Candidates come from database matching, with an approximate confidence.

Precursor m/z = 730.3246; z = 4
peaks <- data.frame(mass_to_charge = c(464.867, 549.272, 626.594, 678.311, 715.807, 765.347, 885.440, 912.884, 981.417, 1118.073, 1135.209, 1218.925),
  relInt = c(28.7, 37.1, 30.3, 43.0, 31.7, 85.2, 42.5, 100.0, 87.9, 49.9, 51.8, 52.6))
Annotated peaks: [(549.272, "y5"), (678.311, "y6 +E"), (765.347, "y7 +S"), (981.417, "y9 +SE"), (885.440, "b8"), (912.884, "b16++")]
Best hit: QLREETGAGM[Oxidation]M[Oxidation]DC[Carbamidomethyl]KNALSESEGDMVK
P(correct): 60%
Other possibilities: anything else, 40%

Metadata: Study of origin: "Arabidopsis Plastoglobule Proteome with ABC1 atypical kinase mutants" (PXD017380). Organism(s): Arabidopsis thaliana. The digest was prepared with trypsin. The instrument was Q Exactive.